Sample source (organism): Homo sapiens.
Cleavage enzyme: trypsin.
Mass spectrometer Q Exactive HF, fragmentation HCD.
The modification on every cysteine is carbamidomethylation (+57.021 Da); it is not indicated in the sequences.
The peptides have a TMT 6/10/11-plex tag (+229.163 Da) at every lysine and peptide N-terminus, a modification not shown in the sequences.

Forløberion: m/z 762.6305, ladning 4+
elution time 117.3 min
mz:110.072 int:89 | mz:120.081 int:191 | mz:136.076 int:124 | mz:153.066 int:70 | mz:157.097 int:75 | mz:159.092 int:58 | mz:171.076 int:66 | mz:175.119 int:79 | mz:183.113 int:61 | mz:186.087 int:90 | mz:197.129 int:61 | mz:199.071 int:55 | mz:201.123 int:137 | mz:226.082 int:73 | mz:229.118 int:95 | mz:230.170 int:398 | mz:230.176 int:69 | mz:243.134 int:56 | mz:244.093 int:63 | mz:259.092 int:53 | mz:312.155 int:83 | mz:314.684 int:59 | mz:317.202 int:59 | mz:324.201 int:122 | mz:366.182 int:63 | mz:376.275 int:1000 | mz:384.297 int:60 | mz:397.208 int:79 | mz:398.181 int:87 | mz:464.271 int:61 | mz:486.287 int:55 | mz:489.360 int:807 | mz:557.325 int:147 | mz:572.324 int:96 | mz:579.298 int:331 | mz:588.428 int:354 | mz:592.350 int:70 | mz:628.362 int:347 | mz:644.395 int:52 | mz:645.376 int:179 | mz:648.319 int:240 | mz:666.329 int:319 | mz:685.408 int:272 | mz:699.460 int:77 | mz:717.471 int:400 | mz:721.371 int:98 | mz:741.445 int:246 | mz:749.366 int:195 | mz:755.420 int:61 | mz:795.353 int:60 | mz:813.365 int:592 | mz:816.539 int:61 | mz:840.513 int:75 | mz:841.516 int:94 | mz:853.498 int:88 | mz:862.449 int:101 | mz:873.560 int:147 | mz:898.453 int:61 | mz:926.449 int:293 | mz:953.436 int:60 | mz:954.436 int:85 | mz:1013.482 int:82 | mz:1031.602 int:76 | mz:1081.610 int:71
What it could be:
* SFDSM(+15.99)ISTNCTEELENAGVEVLK [0.99]
Elemental formula: C123[13C]8H213N29[15N]2O47S2 | Calculated monoisotopic mass: 3046.4881 Da | Mass error: +1.6 ppm | Share of listed intensity explained: 66% | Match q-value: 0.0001 | Neutral mass: 3046.493 Da | Residues whose order the peaks leave open: T8-A17
Assigned peaks:
mz,ion
120.081,imm. F
157.097,int GV
183.113,int IS-H2O
186.087,int NA
201.123,int IS
226.082,int EN-H2O
229.118,int VE
230.170,whole tag
243.134,int EL
244.093,int EN
259.092,int EE
317.202,b1+
376.275,y1+
464.271,b2+
489.360,y2+
579.298,b3+
588.428,y3+
648.319,b4-H2O+
666.329,b4+
699.460,y4-H2O+
717.471,y4+
749.366,b5-CH4SO+
795.353,b5-H2O+
813.365,b5+
816.539,y5+
862.449,b6-CH4SO+
873.560,y6+
898.453,a6+
926.449,b6+
1013.482,b7+